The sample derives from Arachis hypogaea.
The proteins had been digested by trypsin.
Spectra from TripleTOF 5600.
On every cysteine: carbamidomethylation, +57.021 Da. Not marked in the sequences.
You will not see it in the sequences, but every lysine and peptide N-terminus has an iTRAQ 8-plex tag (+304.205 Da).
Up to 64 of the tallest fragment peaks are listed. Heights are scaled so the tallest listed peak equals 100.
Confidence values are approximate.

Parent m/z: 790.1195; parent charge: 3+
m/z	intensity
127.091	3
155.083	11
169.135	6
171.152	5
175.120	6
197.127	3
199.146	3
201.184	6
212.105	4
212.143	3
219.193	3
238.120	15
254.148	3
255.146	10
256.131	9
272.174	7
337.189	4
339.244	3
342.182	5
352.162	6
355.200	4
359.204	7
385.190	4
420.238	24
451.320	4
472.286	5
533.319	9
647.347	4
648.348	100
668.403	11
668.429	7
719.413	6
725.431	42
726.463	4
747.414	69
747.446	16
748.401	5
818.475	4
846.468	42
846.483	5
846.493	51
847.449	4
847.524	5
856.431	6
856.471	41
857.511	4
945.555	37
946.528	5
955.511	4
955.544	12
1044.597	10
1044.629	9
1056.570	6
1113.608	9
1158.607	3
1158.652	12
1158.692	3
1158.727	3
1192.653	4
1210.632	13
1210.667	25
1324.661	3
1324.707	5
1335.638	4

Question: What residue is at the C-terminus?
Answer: Arginine (R)

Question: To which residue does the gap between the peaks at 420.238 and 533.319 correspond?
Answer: Measured gap 113.081 versus residue mass 113.084: a match to leucine or isoleucine (L/I).

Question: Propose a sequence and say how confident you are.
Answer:
1. DLDVVVVNPGTVMGPVISPR, 0.99

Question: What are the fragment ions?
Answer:
int. PG: 155.083
int. PV-CO: 169.135
y1: 175.120
int. PV: 197.127
int. PGT-H2O: 238.120
int. GPV: 254.148
y2-NH3: 255.146
int. PGT: 256.131
y2: 272.174
y3-NH3: 342.182
int. PGTV: 355.200
y3: 359.204
int. VMGP: 385.190
b1: 420.238
y4: 472.286
b2: 533.319
b3: 648.348
y6: 668.403
y7: 725.431
b4: 747.414
b5: 846.483
y8: 856.471
b6: 945.555
y9: 955.544
b7: 1044.629
y10: 1056.570
y11: 1113.608
b8: 1158.652
y12-H2O: 1192.653
y12: 1210.667
y13: 1324.707

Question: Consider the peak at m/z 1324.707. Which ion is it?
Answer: m/z 1324.707 is y13: the last 13 residues (NPGTVMGPVISPR), charge 1+.

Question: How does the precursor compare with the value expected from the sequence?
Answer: Calculated m/z 790.1119 implies an error of +9.6 ppm.

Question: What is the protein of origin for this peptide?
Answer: NAD-dependent epimerase/dehydratase domain-containing protein (Ahy_A07g032501, A0A445C727), residues 163 to 182.

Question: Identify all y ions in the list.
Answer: y1, y2, y3, y4, y6, y7, y8, y9, y10, y11, y12 and y13.